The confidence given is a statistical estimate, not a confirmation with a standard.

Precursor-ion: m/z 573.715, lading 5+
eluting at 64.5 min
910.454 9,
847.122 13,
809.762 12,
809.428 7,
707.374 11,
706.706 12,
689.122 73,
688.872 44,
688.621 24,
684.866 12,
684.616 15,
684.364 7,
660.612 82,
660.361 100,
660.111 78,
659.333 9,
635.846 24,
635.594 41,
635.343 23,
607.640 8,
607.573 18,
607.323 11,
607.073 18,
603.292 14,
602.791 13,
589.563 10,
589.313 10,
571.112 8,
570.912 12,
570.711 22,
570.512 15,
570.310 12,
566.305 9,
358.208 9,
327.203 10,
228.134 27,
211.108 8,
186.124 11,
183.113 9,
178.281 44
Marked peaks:
358.208: y3 +PNK
566.305: y5 +HA
602.791: y10++
659.333: y11++ +I
910.454: y15++
706.706: y18+++ +LGK
228.134: b2 +LN
327.203: b3 +V
211.108: b2-NH3
570.310: precursor-NH3^5
570.512: precursor-NH3^5 13C
570.711: precursor-NH3^5 13C2
570.912: precursor-NH3^5 13C3
603.292: y10++ 13C
Best match: LNVLAHVLGKPYEIIFSEFQHAPNK
Match confidence: 0.90
Molecular formula: C135H206N34O35
Monoisotopic mass: 2863.5385 Da
Cleavages seen: 8 of 24
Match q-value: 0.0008
Protein match: 2-oxoglutarate dehydrogenase E1 component (odhA, P23129)
Stretches of unproven order: L1-N2, L4-V7, L8-K10, P11-I14, F16-Q20, H21-A22, P23-K25

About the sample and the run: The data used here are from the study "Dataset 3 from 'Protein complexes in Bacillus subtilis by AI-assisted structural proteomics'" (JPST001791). Material from Bacillus subtilis subsp. subtilis str. 168 was analysed. Cells crosslinked in suspension with DSSO, lysed; soluble proteome fractionated by protein SEC into pools; tryptic digestion; crosslinked peptides enriched by SCX and separated by peptide SEC; Orbitrap Fusion Lumos or Q Exactive HF LC-MS/MS. Recorded for this sample: strain: 168; material: cells, soluble proteome; treatment: in-cell crosslinking with DSSO; extract: crosslinked peptides enriched by cation exchange and size exclusion chromatography. Proteins were digested with trypsin. MS used: Orbitrap Fusion Lumos.